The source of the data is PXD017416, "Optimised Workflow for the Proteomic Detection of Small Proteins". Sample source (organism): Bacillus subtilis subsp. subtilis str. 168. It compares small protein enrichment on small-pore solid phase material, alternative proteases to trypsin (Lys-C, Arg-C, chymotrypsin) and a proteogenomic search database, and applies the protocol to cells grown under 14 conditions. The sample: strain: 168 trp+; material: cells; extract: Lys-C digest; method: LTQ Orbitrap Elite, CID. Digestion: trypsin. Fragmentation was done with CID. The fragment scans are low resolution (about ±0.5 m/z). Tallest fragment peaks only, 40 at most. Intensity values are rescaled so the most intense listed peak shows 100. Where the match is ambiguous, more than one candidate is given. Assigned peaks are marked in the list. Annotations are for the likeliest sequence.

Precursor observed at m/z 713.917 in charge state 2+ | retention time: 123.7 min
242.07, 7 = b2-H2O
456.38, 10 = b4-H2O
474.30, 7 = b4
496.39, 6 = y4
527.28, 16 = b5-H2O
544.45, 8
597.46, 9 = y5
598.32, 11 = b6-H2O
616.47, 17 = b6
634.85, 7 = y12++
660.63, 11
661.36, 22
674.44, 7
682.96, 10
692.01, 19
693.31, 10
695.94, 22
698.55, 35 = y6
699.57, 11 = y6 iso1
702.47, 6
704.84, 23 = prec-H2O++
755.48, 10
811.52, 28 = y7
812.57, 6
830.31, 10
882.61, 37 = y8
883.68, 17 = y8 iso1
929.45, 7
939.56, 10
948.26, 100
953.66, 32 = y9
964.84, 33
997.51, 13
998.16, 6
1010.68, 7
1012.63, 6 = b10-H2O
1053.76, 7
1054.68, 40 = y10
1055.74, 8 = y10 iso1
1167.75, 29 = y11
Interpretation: (+57.02)-TTLTAAITTVLHK - 80%; something else - 20%